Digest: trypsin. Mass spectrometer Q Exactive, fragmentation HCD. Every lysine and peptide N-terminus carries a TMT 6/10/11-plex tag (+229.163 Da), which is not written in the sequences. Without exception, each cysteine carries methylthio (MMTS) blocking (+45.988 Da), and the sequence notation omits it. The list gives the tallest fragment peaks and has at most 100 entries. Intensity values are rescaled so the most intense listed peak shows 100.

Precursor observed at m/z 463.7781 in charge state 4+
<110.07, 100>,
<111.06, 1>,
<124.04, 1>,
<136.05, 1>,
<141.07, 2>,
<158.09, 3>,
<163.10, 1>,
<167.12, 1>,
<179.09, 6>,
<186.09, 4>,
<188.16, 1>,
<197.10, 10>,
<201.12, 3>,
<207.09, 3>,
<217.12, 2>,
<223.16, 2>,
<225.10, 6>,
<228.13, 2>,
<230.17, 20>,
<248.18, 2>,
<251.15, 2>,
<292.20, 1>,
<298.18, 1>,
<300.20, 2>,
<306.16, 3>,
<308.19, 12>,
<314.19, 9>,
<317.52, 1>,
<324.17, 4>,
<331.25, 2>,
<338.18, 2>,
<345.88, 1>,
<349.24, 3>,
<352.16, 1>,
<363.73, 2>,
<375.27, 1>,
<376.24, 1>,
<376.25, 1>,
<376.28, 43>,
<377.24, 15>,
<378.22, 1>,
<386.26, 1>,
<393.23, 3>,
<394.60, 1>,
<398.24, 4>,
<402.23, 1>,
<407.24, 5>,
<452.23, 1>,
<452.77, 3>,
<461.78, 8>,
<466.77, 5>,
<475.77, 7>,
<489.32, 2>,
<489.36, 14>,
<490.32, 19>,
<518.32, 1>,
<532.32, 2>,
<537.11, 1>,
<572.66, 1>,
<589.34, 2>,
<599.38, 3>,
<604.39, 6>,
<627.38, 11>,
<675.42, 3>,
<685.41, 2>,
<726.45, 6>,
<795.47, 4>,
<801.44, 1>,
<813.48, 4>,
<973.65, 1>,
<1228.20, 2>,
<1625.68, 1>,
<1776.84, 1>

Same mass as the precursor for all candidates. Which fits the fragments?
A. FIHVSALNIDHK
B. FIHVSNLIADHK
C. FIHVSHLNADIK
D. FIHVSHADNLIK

Option C: FIHVSHLNADIK. Totals of matched b and y ions: 9 for A, 9 for B, 17 for C and 12 for D.

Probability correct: 0.99
Assignments:
* 110.07 = immonium H
* 376.28 = y1
* 230.17 = whole tag
* 490.32 = b2
* 377.24 = b1
* 489.36 = y2
* 627.38 = b3
* 197.10 = int. SH-CO
* 314.19 = b3^2
* 475.77 = b6^2
* 225.10 = int. SH
* 604.39 = y3
* 726.45 = b4
* 466.77 = b6-H2O^2
* 407.24 = b5^2
* 813.48 = b5
* 398.24 = b5-H2O^2
* 795.47 = b5-H2O
* 324.17 = int. HVS
* 186.09 = int. NA
* 393.23 = b8^3
* 349.24 = a1
* 599.38 = a3
* 306.16 = int. HVS-H2O
* 158.09 = int. NA-CO
* 675.42 = y4
* 207.09 = int. SH-H2O
* 363.73 = b4^2
* 223.16 = int. IH-CO
* 251.15 = int. IH
* 228.13 = int. LN
* 532.32 = b7^2
* 589.34 = b8^2
* 338.18 = int. SHL
* 317.52 = b6^3
* 452.23 = int. SHLN